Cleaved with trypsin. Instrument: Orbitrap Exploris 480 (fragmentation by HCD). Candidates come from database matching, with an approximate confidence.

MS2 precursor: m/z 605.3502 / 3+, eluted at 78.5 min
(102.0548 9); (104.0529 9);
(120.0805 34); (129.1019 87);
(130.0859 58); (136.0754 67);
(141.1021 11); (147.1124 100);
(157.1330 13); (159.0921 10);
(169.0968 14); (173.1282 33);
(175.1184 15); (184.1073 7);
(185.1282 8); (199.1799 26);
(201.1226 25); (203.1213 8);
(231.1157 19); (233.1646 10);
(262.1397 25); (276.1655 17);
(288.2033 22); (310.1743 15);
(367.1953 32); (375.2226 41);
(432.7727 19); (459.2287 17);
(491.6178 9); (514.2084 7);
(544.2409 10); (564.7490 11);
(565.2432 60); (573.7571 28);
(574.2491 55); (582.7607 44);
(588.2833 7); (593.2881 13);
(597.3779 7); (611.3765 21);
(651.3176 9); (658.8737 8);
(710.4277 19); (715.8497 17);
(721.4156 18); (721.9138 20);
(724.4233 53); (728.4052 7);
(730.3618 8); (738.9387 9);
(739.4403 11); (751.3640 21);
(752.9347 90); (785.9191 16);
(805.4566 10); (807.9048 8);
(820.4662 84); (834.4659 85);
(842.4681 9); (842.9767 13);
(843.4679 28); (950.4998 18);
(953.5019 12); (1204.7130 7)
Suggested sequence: LIDRPIRPLFPEGYK
Conf.: 90%
Mods: none; Elemental formula: C86H136N22O21; Calculated monoisotopic mass: 1813.0250 Da; Error: +2.1 ppm; Share of listed intensity explained: 50%; Backbone bonds with an ion: 7 of 14; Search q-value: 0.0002; Order not shown by the fragments: L1-D3, P5-R7, P8-F10, P11-E12
Fragment annotation:
m/z 102.05: immonium E
m/z 120.08: immonium F
m/z 129.10: y1-H2O+
m/z 130.09: y1-NH3+
m/z 136.08: immonium Y
m/z 147.11: y1+
m/z 199.18: a2+
m/z 310.17: y2+
m/z 367.20: y3+
m/z 432.77: b7++
m/z 491.62: y12+++
m/z 593.29: y5+
m/z 611.38: b10++
m/z 658.87: y11++
m/z 724.42: b12++
m/z 728.41: y12-NH3++
m/z 752.93: b13++
m/z 785.92: y13-NH3++
m/z 834.47: b14++
m/z 842.47: y14-NH3++
m/z 842.98: y14-NH3++ isotope
m/z 950.50: y8+
m/z 1204.71: b10-NH3+